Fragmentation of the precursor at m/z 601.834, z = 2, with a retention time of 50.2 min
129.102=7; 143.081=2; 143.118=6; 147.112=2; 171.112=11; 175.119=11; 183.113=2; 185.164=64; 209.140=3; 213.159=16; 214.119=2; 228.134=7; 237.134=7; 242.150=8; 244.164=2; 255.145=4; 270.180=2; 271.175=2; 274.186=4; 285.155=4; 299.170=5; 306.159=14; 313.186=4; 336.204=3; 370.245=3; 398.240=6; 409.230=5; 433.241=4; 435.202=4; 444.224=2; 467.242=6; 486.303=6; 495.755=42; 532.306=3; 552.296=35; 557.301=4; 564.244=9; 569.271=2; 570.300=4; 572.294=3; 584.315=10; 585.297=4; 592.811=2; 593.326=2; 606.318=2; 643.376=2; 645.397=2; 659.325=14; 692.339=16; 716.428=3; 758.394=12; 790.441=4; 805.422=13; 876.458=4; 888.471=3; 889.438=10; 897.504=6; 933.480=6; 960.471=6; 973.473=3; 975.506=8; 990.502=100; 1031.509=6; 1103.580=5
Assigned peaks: 175.119 (y1), 306.159 (y2), 435.202 (y3), 564.244 (y4), 692.339 (y5), 805.422 (y6), 876.458 (y7), 933.480 (y8), 467.242 (y8(2+)), 990.502 (y9), 495.755 (y9(2+)), 1103.580 (y10), 552.296 (y10(2+)), 213.159 (b2), 270.180 (b3), 398.240 (b5), 897.504 (b9), 973.473 (y9-NH3), 185.164 (a2), 370.245 (a5), 228.134 (internal-IGG), 299.170 (internal-IGGA)
Sequence: VIGGALKEEMR
Confidence: 99%
Not ruled out: none in contention
Monoisotopic mass: 1201.6489 Da | Explained intensity: 65% | Bond coverage: 10 of 10 | Precursor neutral mass: 1201.653 Da
Looks chimeric with: VAAAMVSYPHR (2+, m/z 601.31): 171.112 (b2), 242.150 (b3), 313.186 (b4), 409.230 (y3), 444.224 (b5), 572.294 (y4), 659.325 (y5), 758.394 (y6), 889.438 (y7), 960.471 (y8), 1031.509 (y9)

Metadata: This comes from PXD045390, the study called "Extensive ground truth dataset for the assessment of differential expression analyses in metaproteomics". A ground-truth metaproteomics dataset built to benchmark statistical methods for differential protein abundance. Six microbes were grown in biological quadruplicate under one or two conditions (temperature, light, medium, or closely related strains) and their peptides were mixed at defined ratios into three background matrices (mouse feces, sterile corn root, gnotobiotic mouse feces), giving 13 mixes of different complexity in quadruplicate; pure cultures were also measured. Proteolysis was carried out with trypsin. Instrument used: Orbitrap Exploris 480. Fragmentation used: HCD.